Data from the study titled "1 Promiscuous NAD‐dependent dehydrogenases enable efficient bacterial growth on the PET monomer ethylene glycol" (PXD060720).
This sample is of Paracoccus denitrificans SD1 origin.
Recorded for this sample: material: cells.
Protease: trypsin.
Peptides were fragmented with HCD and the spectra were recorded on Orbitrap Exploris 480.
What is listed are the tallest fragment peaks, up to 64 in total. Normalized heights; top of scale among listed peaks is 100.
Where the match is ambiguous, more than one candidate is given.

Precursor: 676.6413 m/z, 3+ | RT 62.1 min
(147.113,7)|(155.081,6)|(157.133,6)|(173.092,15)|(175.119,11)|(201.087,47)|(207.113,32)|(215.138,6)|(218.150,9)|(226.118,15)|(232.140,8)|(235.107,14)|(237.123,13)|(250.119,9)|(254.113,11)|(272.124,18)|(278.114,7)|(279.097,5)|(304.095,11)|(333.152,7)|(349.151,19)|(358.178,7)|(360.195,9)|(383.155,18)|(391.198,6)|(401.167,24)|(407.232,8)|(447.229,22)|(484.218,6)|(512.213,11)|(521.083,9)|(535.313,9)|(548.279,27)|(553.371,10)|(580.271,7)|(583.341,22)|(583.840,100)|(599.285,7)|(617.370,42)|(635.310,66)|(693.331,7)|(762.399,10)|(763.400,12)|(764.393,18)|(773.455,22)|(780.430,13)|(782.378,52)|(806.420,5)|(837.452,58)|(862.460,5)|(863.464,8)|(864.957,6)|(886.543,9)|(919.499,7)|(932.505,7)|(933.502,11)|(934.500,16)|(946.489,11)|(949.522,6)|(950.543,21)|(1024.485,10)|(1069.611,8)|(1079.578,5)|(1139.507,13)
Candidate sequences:
1. SFNYLTYDGGQFSTSQGR [99%]
Modifications: none
Monoisotopic mass: 2026.9021 Da
Share of listed intensity explained: 30%
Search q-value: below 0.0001
From protein: Methionine--tRNA ligase (metG, A1B3P3)
Species: Paracoccus denitrificans
Precursor neutral mass: 2026.902 Da
Residues whose order the peaks leave open: S1-F2, L5-Y7, G9-Q11
Marked peaks:
175.119,y(1)
207.113,a(2)
232.140,y(2)
235.107,b(2)
349.151,b(3)
360.195,y(3)
391.198,internal-NYL
447.229,y(4)
484.218,a(4)
512.213,b(4)
548.279,y(5)
635.310,y(6)
782.378,y(7)
1024.485,y(10)
1139.507,y(11)